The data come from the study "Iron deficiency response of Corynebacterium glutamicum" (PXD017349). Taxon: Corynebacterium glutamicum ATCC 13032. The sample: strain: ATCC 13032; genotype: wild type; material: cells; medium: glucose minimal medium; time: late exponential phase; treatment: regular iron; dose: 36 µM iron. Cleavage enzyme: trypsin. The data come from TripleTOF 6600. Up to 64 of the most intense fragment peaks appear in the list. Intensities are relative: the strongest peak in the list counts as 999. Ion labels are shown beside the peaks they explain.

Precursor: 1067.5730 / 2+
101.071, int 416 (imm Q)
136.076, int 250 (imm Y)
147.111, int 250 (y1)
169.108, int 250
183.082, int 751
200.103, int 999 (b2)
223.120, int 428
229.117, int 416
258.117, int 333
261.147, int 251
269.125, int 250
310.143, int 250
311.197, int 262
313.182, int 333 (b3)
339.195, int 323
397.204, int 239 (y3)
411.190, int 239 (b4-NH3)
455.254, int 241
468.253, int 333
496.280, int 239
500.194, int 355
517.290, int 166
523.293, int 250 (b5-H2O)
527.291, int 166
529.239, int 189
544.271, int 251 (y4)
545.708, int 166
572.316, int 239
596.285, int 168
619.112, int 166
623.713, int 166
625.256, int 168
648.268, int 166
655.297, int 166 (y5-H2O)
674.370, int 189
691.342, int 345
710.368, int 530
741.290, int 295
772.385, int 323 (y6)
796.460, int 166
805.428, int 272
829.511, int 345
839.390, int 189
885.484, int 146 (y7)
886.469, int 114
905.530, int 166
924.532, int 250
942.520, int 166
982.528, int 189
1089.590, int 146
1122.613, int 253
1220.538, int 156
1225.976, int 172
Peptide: AQIDIPLQEQLIVEFYSK [0.90]
Mods: none
Chemical formula: C99H156N22O30
Calculated mass: 2133.1358 Da
Precursor error: -2.0 ppm
Matched intensity: 27%
Cleavages seen: 7 of 17
Taxon: Corynebacterium glutamicum
Measured neutral mass: 2133.131 Da
Order not shown by the fragments: A1-Q2, D4-L11, V13-E14, Y16-S17